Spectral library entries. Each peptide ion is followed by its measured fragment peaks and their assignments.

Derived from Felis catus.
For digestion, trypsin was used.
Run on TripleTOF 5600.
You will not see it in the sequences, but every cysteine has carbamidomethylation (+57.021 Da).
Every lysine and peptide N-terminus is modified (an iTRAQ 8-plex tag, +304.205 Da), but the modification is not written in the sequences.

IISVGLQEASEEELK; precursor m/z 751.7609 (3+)
136.078 : 121
143.113 : 100
171.118 : 112
201.184 : 296
203.186 : 122
205.191 : 140
217.082 : 103 [internal SE]
219.195 : 235
221.195 : 119
223.200 : 95
241.082 : 122 [internal EE-H2O]
258.110 : 180
259.093 : 116 [internal EE]
305.210 : 199 [intact tag]
418.297 : 633 [b1]
451.316 : 970 [y1]
531.356 : 136
531.380 : 540 [b2]
564.391 : 430 [y2]
600.400 : 235 [b3-H2O]
618.383 : 148
618.411 : 305 [b3]
674.394 : 130
693.438 : 260 [y3]
699.467 : 245 [b4-H2O]
717.451 : 150
717.487 : 240 [b4]
774.496 : 999
774.504 : 123 [b5]
822.476 : 213 [y4]
822.501 : 101
887.552 : 278
887.587 : 227 [b6]
887.616 : 128
1015.636 : 195 [b7]
1015.664 : 113
1038.549 : 148 [y6]
1144.671 : 148
1144.680 : 98 [b8]
1215.738 : 156 [b9]
Match confidence: 0.99

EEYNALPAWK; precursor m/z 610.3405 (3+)
110.072 : 162
129.103 : 136
136.076 : 339 [immonium Y]
141.099 : 273
143.113 : 232
145.098 : 160
145.110 : 174
147.111 : 189
159.093 : 280 [immonium W]
169.097 : 142
197.131 : 141
201.182 : 465
203.183 : 262
205.192 : 329
219.195 : 424
221.196 : 155
223.203 : 190
305.214 : 208 [intact tag]
376.248 : 213
434.241 : 242
434.260 : 395 [b1]
451.296 : 316
451.318 : 999 [y1]
505.287 : 412
563.280 : 273
563.298 : 380 [b2]
564.399 : 376
577.306 : 158
577.330 : 192
637.405 : 195 [y2]
676.383 : 149
726.350 : 195 [b3]
805.479 : 282 [y4]
805.508 : 184
840.370 : 227
840.408 : 672 [b4]
883.450 : 158 [a5]
911.427 : 206
911.454 : 390 [b5]
920.467 : 169
Match confidence: 0.99

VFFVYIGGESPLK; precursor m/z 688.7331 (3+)
110.071 : 176
129.102 : 228
136.075 : 999 [immonium Y]
145.103 : 317
159.092 : 330
175.119 : 212
183.148 : 168
201.183 : 561
203.184 : 295
205.190 : 228
219.193 : 334
221.196 : 155
223.202 : 172
228.133 : 183 [internal IGG]
305.213 : 335 [intact tag]
376.246 : 239
404.279 : 745 [b1]
451.293 : 196
451.316 : 946 [y1]
551.348 : 425 [b2]
551.366 : 295
564.405 : 350 [y2]
566.332 : 150
661.447 : 431 [y3]
661.477 : 155
670.423 : 243 [a3]
676.348 : 231
676.366 : 235
698.400 : 677
698.424 : 755 [b3]
698.450 : 164
797.447 : 312
797.481 : 925 [b4]
797.508 : 272
960.518 : 208
960.560 : 418 [b5]
961.547 : 197
989.508 : 210
989.530 : 155
989.555 : 168
Match confidence: 0.99